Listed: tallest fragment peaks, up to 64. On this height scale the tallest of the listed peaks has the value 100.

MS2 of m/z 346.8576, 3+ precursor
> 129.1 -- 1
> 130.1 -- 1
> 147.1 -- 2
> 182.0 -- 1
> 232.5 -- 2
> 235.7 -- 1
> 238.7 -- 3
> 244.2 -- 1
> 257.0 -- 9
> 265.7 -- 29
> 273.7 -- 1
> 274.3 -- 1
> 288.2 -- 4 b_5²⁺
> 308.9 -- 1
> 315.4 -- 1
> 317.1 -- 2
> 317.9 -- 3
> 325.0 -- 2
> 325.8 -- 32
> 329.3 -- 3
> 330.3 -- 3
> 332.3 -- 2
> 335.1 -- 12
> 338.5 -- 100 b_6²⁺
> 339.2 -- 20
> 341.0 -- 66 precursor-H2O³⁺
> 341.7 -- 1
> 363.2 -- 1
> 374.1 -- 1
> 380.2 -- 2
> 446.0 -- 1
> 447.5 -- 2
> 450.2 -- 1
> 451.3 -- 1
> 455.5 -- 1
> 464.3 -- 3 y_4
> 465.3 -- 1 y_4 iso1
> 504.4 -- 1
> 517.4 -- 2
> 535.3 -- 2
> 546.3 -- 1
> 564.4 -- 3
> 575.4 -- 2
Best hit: ARIYATTDK (prob. 0.99)
Elemental formula: C45H75N13O15
Mass error: +0.4 ppm
Bonds covered: 2 of 8
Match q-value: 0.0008
Species: Bacillus subtilis
Precursor neutral mass: 1037.551 Da

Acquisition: Sample origin: Bacillus subtilis subsp. subtilis str. 168. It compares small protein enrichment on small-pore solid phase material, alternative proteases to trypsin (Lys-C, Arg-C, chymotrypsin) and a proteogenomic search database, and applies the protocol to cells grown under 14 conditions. The digestion used trypsin. Fragmentation type: CID. The fragment scans are low resolution (about ±0.5 m/z).